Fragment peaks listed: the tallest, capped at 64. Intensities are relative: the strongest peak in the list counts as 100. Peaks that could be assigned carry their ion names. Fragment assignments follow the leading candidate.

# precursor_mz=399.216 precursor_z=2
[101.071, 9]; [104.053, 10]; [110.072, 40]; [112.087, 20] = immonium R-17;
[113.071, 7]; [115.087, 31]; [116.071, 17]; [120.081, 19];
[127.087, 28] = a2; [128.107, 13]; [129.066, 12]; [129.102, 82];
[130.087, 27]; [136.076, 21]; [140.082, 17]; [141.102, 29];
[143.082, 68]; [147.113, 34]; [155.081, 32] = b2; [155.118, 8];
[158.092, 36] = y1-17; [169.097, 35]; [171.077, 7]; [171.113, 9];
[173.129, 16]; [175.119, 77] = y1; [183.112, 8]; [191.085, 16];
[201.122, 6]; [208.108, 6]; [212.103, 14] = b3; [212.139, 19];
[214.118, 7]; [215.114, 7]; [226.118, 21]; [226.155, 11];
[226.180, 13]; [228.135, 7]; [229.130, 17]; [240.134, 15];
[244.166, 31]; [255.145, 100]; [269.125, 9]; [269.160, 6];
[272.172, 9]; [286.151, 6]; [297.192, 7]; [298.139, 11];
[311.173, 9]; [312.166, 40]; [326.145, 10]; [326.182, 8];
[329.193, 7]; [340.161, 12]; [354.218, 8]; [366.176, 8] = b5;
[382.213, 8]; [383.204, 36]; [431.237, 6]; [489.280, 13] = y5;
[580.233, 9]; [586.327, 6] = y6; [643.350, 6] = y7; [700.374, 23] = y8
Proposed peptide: PGGPGGLSR, probability 95%
Elemental formula: C33H56N12O11 | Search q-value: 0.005 | Species: Homo sapiens | Order not fixed by the main ion series: G6-S8

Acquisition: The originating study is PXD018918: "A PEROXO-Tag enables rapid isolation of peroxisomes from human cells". The specimen is from Homo sapiens. The sample: strain: HEK293T; material: whole-cell lysate; extract: none (whole-cell digest); pool: Control-PEROXO and HA-PEROXO cells combined, high pH fractionated. The enzyme used for digestion was trypsin. The mass spectrometer was Q Exactive HF-X.